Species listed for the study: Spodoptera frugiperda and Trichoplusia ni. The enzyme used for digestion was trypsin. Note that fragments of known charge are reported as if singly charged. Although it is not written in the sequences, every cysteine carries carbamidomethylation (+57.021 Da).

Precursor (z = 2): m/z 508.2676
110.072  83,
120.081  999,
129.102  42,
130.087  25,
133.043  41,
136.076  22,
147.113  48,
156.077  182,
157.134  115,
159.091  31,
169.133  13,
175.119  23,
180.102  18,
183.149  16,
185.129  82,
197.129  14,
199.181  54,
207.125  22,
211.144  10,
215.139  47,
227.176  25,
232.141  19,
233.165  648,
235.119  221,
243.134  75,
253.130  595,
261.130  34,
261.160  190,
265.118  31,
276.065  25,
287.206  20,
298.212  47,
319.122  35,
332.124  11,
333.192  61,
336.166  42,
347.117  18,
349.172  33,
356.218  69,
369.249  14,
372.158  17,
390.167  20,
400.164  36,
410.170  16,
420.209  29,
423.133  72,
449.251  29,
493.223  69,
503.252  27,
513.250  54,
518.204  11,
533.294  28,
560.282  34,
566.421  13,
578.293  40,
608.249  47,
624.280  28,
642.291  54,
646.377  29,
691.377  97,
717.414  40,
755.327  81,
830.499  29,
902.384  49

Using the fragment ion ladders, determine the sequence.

For precursor m/z 508.2676 and charge 2+: neutral mass 1014.521 Da.

y series | from C-terminus | start H2O + H+ (19.018):
y1 156.077: +137.059 = H
y2 253.130: +97.053 = P
y3 400.164: +147.034 = M(+15.99)
y4 513.250: +113.086 = L/I
y5 642.291: +129.041 = E
From the final y ion to the full peptide (MH+): 373.24 = residues left unassigned

The steps fix <373.24>ELM[+15.9949]PH, where a mass stands for residues that they leave open. I and L are not distinguished.

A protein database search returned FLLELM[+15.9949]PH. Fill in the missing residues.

The gap of 373.24 is FLL, calculated 373.237.
Peptide mass: 1014.521 Da (calculated).

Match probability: 99%
Identified fragments: [(120.081, "imm F"), (233.165, "a2"), (253.130, "y2"), (235.119, "y2-18"), (261.160, "b2"), (156.077, "y1"), (691.377, "y6-64"), (110.072, "imm H"), (243.134, "internal-LE"), (356.218, "internal-LLE"), (199.181, "internal-LL-28"), (642.291, "y5"), (513.250, "y4"), (215.139, "internal-LE-28"), (336.166, "y3-64"), (578.293, "y5-64"), (400.164, "y3"), (449.251, "y4-64"), (624.280, "y5-18"), (503.252, "internal-LELM[+15.9949]"), (227.176, "internal-LL"), (390.167, "internal-ELM[+15.9949]"), (372.158, "internal-ELM[+15.9949]-18")]